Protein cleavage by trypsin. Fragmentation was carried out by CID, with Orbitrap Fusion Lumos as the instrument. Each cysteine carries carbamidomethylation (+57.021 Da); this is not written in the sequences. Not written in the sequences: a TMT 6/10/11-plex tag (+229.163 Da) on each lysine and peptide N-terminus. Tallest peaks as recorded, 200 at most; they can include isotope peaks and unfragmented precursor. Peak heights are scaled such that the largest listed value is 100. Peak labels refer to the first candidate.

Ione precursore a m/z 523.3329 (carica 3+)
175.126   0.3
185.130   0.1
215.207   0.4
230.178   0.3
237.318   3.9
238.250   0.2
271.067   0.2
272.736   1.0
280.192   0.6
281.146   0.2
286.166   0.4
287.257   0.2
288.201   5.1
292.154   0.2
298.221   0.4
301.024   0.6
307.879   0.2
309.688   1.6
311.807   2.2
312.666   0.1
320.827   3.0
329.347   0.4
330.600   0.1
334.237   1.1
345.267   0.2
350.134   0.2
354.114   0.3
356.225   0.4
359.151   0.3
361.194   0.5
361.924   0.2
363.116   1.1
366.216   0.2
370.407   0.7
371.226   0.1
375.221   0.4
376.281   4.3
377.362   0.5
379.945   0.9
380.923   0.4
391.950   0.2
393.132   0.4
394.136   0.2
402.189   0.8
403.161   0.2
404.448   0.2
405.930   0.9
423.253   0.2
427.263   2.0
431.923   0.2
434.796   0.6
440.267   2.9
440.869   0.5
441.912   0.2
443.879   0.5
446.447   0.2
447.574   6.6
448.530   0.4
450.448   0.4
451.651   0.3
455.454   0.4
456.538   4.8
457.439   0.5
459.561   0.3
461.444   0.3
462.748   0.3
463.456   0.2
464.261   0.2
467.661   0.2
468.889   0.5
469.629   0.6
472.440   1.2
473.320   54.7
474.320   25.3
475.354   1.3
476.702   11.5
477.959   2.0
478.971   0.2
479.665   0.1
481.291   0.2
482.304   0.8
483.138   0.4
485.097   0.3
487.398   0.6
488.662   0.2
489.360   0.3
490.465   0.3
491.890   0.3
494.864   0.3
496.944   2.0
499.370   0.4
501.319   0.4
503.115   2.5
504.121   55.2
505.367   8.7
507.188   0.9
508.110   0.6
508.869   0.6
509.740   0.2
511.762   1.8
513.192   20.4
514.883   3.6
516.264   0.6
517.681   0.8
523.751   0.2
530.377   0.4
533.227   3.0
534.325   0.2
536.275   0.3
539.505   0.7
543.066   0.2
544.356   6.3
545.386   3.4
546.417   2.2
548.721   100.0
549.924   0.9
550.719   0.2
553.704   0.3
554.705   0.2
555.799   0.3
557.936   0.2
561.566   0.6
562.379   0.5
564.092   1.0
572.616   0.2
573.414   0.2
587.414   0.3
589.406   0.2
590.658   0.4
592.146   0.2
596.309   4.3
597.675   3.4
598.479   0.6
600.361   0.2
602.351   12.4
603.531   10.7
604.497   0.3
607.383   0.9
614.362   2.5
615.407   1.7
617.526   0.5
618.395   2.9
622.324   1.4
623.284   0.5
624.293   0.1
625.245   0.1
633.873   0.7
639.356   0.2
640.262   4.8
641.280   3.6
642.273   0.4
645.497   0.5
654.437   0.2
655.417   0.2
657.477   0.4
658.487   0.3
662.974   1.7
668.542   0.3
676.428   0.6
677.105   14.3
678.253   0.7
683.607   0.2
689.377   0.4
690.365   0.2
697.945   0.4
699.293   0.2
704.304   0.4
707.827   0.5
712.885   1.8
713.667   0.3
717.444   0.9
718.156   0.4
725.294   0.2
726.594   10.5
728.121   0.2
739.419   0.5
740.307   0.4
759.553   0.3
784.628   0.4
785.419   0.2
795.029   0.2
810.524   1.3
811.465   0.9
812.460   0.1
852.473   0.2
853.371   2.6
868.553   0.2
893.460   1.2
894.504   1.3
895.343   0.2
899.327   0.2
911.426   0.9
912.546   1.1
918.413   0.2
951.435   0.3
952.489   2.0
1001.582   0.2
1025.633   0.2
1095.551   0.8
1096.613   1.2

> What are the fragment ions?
[(473.320, "y(2)"), (544.356, "y(3)"), (423.253, "y(10)^3"), (614.362, "b(4)"), (371.226, "y(5)-NH3^2"), (474.320, "y(2) 13C")]

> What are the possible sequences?
- ADVVPVTLAPK (0.95)